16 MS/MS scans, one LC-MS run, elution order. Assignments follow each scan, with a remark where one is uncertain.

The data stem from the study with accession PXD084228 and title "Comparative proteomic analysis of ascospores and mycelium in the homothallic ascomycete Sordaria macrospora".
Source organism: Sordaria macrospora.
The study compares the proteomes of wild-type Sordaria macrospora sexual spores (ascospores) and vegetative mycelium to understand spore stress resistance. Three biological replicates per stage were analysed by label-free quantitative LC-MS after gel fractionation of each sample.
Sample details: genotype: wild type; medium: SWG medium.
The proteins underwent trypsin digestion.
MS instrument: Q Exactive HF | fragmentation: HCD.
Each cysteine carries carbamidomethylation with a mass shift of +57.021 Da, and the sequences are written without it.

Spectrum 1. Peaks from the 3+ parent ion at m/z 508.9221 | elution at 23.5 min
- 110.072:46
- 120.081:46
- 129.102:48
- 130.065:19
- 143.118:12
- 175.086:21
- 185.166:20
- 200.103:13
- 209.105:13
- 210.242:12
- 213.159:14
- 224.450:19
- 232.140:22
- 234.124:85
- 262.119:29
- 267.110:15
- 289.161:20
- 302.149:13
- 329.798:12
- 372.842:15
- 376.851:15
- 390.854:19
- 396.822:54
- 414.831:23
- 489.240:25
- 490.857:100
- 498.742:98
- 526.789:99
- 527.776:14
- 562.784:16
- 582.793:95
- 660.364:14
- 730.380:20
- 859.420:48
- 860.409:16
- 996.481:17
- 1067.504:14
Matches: {"NFVPAHEQIQEGR": "confident"}
Mods: none | Monoisotopic mass: 1523.7481 Da
Assigned peaks:
232.14 y2
489.24 y4
730.38 y6
859.42 y7
996.48 y8
498.74 y8^2
1067.50 y9
262.12 b2
582.79 b10^2
234.12 a2
110.07 imm. H
120.08 imm. F

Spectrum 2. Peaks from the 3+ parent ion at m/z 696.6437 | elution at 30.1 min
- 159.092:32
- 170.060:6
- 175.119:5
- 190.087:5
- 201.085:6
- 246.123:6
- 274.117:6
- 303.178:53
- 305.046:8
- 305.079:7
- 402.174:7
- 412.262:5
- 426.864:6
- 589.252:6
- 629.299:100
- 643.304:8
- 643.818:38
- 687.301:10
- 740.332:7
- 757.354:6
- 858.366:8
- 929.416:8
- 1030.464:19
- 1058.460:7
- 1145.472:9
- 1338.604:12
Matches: {"TYHGDIGNAESWQPNDQR": "confident"}
Mods: none | Monoisotopic mass: 2086.9093 Da
Assigned peaks:
175.12 y1
303.18 y2
629.30 y5
757.35 y6
1030.46 y8
402.17 b3
687.30 b6
858.37 b8
929.42 b9
1058.46 b10
1145.47 b11
740.33 y6-NH3
201.09 int. AE
246.12 int. SW-CO
274.12 int. SW
159.09 imm. W

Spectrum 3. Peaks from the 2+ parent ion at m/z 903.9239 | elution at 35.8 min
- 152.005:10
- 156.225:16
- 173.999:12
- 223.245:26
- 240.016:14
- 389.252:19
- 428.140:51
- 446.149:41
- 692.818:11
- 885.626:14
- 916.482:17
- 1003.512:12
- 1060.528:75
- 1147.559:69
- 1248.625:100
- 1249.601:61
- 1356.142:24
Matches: {"DDNTLTSGSGEGGQVTLR": "probable"}
Mods: none | Monoisotopic mass: 1805.8391 Da
Assigned peaks:
389.25 y3
916.48 y9
1003.51 y10
1060.53 y11
1147.56 y12
1248.63 y13
446.15 b4
428.14 b4-H2O

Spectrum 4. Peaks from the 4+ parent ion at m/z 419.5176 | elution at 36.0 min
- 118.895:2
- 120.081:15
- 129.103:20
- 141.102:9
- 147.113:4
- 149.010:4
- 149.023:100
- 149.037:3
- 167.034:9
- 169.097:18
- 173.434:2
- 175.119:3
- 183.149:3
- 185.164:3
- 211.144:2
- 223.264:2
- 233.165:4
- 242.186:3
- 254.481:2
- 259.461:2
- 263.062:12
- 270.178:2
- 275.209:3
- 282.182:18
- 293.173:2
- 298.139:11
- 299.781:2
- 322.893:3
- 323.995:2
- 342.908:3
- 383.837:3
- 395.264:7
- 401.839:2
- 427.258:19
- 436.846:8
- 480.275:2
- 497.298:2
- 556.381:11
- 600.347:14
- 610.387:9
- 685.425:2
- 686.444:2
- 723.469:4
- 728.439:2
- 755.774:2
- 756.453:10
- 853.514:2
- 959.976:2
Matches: {"SKPIAIIVPAEPALKK": "confident"}
Mods: none | Monoisotopic mass: 1674.0444 Da
Assigned peaks:
147.11 y1
275.21 y2
556.38 y5
685.43 y6
756.45 y7
853.51 y8
427.26 y8^2
610.39 b6
723.47 b7
129.10 y1-H2O
270.18 y5-NH3^2
480.28 b5-NH3
600.35 b12-NH3^2
282.18 int. PIA
298.14 int. PAE
395.26 int. PIAI

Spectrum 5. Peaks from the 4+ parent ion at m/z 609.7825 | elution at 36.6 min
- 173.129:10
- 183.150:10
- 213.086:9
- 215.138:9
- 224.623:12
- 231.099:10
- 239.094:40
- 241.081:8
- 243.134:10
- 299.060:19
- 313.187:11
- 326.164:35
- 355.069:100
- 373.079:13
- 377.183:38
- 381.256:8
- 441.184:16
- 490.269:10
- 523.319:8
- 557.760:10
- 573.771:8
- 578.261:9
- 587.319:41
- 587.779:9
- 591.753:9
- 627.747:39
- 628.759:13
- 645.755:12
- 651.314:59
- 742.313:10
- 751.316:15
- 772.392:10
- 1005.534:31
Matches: {"EEYEDHQKELEAVANPIM[+15.9949]M[+15.9949]K": "possible"}
Assigned peaks:
441.18 y3
651.31 y5
326.16 y5^2
751.32 b12^2
377.18 y3-CH4SO
490.27 y4-CH4SO
587.32 y5-CH4SO
241.08 b2-H2O
742.31 b12-H2O^2
231.10 a2

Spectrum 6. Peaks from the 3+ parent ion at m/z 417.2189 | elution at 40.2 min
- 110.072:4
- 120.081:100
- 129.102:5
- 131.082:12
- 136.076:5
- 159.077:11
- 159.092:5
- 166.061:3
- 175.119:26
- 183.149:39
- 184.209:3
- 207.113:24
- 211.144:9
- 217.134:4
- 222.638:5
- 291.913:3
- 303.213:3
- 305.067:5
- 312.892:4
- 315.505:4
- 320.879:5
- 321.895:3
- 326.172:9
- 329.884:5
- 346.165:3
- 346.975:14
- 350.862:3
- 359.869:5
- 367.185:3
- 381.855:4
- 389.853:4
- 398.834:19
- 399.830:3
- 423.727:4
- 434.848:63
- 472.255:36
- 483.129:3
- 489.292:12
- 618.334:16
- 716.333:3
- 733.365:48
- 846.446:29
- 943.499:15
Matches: {"ASFPLDEWKR at M+1": "probable"}
Mods: none | Monoisotopic mass: 1247.6299 Da
Assigned peaks:
175.12 y1
303.21 y2
489.29 y3
618.33 y4
733.37 y5
367.19 y5^2
846.45 y6
423.73 y6^2
943.50 y7
472.26 y7^2
159.08 b2
716.33 y5-NH3
131.08 a2
183.15 int. PL-CO
211.14 int. PL
326.17 int. PLD
120.08 imm. F
159.09 imm. W

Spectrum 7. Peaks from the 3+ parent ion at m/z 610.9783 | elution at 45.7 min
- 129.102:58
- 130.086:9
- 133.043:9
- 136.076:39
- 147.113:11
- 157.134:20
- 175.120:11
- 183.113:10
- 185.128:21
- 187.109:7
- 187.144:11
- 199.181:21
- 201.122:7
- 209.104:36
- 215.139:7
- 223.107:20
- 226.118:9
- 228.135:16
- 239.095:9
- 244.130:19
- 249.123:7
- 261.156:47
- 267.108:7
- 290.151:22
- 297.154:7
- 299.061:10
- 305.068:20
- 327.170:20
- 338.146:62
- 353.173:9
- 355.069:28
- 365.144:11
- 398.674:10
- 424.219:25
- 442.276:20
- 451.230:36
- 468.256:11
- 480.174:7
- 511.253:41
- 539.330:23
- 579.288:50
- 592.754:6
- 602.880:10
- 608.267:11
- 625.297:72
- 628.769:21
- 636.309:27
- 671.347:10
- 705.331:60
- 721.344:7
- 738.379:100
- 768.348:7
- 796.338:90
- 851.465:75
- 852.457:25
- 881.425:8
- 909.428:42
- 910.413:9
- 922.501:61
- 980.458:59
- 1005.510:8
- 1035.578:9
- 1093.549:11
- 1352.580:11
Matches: {"AHEIQGCLALLNSYNK": "confident"}
Mods: only the fixed ones | Monoisotopic mass: 1829.9094 Da
Assigned peaks:
147.11 y1
261.16 y2
424.22 y3
511.25 y4
625.30 y5
738.38 y6
851.47 y7
922.50 y8
1035.58 y9
209.10 b2
338.15 b3
451.23 b4
226.12 b4^2
579.29 b5
290.15 b5^2
636.31 b6
796.34 b7
398.67 b7^2
909.43 b8
980.46 b9
1093.55 b10
129.10 y1-H2O
130.09 y1-NH3
244.13 y2-NH3
608.27 y5-NH3
721.34 y6-NH3
768.35 a7
881.43 a8
157.13 int. LA-CO
185.13 int. LA
228.14 int. LN
267.11 int. HE
365.14 int. NSY
133.04 imm. C(cam)
136.08 imm. Y

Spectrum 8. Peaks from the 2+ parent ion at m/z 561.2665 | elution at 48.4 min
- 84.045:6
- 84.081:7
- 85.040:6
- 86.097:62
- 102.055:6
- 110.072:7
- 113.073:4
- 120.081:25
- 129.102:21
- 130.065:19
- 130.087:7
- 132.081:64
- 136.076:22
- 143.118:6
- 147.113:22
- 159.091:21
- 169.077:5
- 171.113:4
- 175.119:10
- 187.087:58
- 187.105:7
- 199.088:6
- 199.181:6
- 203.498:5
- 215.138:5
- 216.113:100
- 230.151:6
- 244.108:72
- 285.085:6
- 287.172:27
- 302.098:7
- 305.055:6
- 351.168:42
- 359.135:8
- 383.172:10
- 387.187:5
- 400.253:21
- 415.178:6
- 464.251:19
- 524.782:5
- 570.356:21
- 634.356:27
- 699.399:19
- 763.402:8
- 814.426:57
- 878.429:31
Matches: {"GWDEGLLGM[+15.9949]K": "confident"}
Mods: oxidation on M9 | Monoisotopic mass: 1120.5223 Da
Assigned peaks:
147.11 y1
351.17 y3
464.25 y4
634.36 y6
763.40 y7
878.43 y8
244.11 b2
359.14 b3
129.10 y1-H2O
130.09 y1-NH3
230.15 y2-CH4SO
287.17 y3-CH4SO
400.25 y4-CH4SO
570.36 y6-CH4SO
699.40 y7-CH4SO
814.43 y8-CH4SO
216.11 a2
143.12 int. GL-CO
171.11 int. GL
302.10 int. DEG
84.05 imm. E-H2O
84.08 imm. K-NH3
86.10 imm. L/I
102.06 imm. E
159.09 imm. W

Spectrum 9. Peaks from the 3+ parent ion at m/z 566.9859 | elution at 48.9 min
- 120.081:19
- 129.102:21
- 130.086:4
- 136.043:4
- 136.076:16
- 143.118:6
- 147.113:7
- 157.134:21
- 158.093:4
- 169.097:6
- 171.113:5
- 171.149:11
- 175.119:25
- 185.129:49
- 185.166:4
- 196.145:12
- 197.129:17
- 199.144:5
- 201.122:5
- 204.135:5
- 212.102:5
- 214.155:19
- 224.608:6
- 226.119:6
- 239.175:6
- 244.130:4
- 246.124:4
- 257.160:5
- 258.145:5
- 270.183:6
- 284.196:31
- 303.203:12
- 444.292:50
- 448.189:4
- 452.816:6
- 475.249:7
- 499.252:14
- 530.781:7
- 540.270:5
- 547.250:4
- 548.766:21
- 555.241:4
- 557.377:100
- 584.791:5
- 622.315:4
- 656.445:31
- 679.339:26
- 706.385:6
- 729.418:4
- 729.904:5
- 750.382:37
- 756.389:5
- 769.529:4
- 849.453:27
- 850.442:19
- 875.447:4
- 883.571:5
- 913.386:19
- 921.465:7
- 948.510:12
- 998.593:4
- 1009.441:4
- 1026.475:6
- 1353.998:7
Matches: {"QLSEDKDNLVIGLVR": "confident"}
Mods: none | Monoisotopic mass: 1697.9312 Da
Assigned peaks:
175.12 y1
444.29 y4
557.38 y5
656.45 y6
769.53 y7
883.57 y8
998.59 y9
158.09 y1-NH3
257.16 y2-NH3
555.24 b5-H2O
913.39 b8-NH3
1026.48 b9-NH3
214.16 a2
270.18 int. VIG
284.20 int. IGL

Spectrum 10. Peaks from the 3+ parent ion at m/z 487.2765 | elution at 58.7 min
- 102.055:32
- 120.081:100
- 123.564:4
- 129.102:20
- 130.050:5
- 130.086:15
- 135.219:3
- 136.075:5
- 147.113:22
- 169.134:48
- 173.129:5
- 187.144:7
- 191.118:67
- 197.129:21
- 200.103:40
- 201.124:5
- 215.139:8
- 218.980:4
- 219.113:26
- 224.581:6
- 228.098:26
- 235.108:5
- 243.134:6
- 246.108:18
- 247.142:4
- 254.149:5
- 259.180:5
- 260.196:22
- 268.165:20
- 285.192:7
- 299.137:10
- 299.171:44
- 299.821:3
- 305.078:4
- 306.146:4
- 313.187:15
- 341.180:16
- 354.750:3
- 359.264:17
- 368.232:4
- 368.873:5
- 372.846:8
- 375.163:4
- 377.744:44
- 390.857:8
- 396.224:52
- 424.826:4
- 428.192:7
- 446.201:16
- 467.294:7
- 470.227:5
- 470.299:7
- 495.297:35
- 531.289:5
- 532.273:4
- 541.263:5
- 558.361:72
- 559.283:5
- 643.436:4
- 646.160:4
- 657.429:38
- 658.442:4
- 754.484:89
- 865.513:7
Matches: {"AFSGTLEPVAQVLK": "confident"}
Mods: none | Monoisotopic mass: 1458.8082 Da
Assigned peaks:
147.11 y1
260.20 y2
359.26 y3
558.36 y5
657.43 y6
754.48 y7
377.74 y7^2
219.11 b2
306.15 b3
129.10 y1-H2O
130.09 y1-NH3
470.30 y4-NH3
865.51 y8-H2O
446.20 b5-H2O
559.28 b6-H2O
191.12 a2
169.13 int. PV-CO
187.14 int. TL-CO
197.13 int. PV
200.10 int. AQ
215.14 int. TL
228.10 int. SGT-H2O
235.11 int. FS
243.13 int. LE
246.11 int. SGT
268.17 int. PVA
299.17 int. VAQ
396.22 int. PVAQ
102.06 imm. E
120.08 imm. F

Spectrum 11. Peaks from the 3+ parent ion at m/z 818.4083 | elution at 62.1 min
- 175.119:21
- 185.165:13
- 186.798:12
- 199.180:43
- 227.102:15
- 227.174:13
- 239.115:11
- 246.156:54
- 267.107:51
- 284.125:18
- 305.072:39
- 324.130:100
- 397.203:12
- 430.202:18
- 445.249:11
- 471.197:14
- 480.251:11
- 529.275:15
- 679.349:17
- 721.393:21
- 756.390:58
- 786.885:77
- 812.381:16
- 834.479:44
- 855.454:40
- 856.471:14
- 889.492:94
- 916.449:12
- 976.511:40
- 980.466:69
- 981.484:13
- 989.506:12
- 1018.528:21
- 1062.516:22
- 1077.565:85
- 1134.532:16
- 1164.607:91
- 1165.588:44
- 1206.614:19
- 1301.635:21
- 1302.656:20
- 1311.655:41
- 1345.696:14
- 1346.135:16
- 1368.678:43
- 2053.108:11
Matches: {"KVYM[+15.9949]VDDIPGIETSPLAQAYAR": "probable"}
Mods: oxidation on M4 | Monoisotopic mass: 2452.2308 Da
Assigned peaks:
175.12 y1
246.16 y2
480.25 y4
679.35 y6
889.49 y8
445.25 y8^2
976.51 y9
1077.57 y10
1206.61 y11
980.47 b8
1134.53 b10
1302.66 y12-NH3
397.20 int. PGIE

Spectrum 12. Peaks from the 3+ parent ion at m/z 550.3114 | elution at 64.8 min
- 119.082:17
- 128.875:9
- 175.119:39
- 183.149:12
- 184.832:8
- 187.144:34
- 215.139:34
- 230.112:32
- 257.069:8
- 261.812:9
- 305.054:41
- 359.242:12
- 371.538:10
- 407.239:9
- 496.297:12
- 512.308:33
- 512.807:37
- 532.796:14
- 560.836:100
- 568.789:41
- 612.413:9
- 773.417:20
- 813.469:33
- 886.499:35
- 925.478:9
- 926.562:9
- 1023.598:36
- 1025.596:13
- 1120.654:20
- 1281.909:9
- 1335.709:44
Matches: {"TQEGIPPLGFLHALR": "confident"}
Mods: none | Monoisotopic mass: 1647.9097 Da
Assigned peaks:
175.12 y1
359.24 y3
496.30 y4
813.47 y7
407.24 y7^2
926.56 y8
1023.60 y9
512.31 y9^2
1120.65 y10
560.84 y10^2
230.11 b2
512.81 y9^2 13C

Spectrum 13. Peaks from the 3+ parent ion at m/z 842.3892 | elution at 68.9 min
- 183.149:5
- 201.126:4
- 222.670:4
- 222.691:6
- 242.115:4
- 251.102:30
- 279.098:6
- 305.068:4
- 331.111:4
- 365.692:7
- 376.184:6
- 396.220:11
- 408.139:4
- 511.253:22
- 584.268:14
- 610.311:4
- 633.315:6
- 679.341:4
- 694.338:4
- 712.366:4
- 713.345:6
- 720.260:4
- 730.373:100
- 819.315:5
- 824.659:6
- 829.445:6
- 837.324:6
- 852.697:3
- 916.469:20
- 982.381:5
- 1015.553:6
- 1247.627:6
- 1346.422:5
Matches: {"DYEGTGDVYPLGQDVSVPGSLNDK": "probable"}
Mods: none | Monoisotopic mass: 2524.1605 Da
Assigned peaks:
376.18 y3
633.32 y6
730.37 y7
365.69 y7^2
829.45 y8
916.47 y9
1015.55 y10
279.10 b2
408.14 b3
837.32 b8
712.37 y7-H2O
713.35 y7-NH3
720.26 b7-H2O
819.32 b8-H2O
982.38 b9-H2O
251.10 a2
242.12 int. PGS
511.25 int. PLGQD
584.27 int. PGSLND

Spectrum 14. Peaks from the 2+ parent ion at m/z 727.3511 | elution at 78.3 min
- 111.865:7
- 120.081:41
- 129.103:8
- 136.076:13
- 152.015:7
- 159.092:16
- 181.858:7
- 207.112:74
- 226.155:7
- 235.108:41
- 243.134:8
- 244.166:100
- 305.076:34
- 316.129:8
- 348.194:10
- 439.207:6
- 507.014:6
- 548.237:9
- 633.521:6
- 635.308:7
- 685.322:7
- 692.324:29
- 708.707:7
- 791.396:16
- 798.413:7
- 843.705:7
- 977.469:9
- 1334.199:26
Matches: {"SFIEWVGEFDPK": "confident"}
Mods: none | Monoisotopic mass: 1452.6925 Da
Assigned peaks:
244.17 y2
635.31 y5
692.32 y6
791.40 y7
977.47 y8
235.11 b2
348.19 b3
129.10 y1-H2O
226.16 y2-H2O
207.11 a2
243.13 int. IE
316.13 int. EW
120.08 imm. F
159.09 imm. W

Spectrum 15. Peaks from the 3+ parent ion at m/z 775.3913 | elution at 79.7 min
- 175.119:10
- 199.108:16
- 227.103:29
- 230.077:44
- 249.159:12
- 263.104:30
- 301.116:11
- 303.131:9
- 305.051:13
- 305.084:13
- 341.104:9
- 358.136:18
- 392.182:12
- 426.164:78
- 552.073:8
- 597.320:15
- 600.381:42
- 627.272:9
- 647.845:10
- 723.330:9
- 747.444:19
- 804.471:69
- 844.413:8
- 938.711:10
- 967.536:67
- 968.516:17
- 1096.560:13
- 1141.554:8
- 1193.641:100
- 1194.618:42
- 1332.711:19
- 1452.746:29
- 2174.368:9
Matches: {"DNAGVSNTISATPEYGFGALLAR": "confident"}
Mods: none | Monoisotopic mass: 2323.1444 Da
Assigned peaks:
175.12 y1
600.38 y6
747.44 y7
804.47 y8
967.54 y9
1096.56 y10
1193.64 y11
597.32 y11^2
647.85 y12^2
1452.75 y14
230.08 b2
301.12 b3
358.14 b4
341.10 b4-NH3
199.11 int. TP
227.10 int. PE
303.13 int. SNT

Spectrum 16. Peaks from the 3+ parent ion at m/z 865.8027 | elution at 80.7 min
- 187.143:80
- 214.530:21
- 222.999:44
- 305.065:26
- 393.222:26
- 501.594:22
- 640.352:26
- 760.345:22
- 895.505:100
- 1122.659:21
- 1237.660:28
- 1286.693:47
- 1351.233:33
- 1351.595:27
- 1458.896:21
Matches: {"ALAHAVLAYATYIDNLAALSHAVAR": "possible"}
Assigned peaks:
640.35 y6
895.51 y9
1237.66 y12
393.22 b4